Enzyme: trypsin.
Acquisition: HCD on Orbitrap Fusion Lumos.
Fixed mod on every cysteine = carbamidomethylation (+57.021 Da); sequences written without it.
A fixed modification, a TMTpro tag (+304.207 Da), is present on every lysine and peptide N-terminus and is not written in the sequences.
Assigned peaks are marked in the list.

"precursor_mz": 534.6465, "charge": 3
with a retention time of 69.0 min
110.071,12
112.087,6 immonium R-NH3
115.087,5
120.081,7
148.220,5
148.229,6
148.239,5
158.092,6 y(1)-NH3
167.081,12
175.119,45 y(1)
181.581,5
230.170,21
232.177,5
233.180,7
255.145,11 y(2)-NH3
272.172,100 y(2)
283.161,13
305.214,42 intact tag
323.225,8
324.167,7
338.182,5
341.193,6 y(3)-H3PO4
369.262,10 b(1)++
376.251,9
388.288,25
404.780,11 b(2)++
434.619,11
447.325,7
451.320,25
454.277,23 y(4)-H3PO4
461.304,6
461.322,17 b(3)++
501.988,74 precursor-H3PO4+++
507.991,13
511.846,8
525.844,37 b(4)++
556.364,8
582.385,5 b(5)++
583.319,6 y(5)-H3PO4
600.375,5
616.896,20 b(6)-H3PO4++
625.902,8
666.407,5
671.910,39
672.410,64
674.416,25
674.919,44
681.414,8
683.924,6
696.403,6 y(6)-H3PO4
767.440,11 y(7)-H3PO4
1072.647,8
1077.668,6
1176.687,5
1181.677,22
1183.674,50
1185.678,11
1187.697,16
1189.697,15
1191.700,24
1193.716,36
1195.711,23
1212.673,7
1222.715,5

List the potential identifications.
KALEIS[Phospho]PR (99%)